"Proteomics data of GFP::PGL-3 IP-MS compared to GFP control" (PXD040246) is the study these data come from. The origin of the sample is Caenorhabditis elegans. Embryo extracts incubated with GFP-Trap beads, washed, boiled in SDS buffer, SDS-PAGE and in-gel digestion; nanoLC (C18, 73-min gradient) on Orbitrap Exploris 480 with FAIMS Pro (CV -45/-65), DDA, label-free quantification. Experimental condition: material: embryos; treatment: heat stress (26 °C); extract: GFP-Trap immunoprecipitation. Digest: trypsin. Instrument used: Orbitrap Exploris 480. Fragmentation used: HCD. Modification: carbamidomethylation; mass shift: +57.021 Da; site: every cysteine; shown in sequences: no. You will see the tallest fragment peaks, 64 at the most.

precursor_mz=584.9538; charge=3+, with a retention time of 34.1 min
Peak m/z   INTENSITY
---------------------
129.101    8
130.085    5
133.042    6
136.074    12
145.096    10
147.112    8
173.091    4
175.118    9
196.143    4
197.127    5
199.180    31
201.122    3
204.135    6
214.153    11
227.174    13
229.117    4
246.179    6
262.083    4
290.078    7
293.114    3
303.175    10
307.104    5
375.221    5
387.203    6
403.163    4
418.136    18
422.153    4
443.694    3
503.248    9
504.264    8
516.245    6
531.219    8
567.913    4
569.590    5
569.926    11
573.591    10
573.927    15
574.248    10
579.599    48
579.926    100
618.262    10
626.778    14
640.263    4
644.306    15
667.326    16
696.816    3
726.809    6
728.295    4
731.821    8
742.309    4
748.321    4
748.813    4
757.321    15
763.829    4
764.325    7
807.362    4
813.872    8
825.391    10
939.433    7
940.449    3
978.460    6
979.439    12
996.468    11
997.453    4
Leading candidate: LICEQIGNGTYEEVK (almost certain)
Mods: only the fixed ones | Elemental formula: C75H121N19O27S | Share of listed intensity explained: 37% | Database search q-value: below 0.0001 | Order not shown by the fragments: G9-T10
Labelled peaks:
a2	199.18
internal CEQ	418.14
y5	667.33
b5	644.31
b2	227.17
imm. Y	136.07
y9-NH3	979.44
y9	996.47
y7	825.39
y1-H2O	129.10
y1	147.11
y4	504.26
internal ICEQ	531.22
y13++ iso1	764.33
y8	939.43
y2	246.18
y9-H2O	978.46
imm. C(cam)	133.04
b4	516.25
b3	387.20
y1-NH3	130.09
y3	375.22
y13++	763.83
internal YEE	422.15
internal ICE	403.16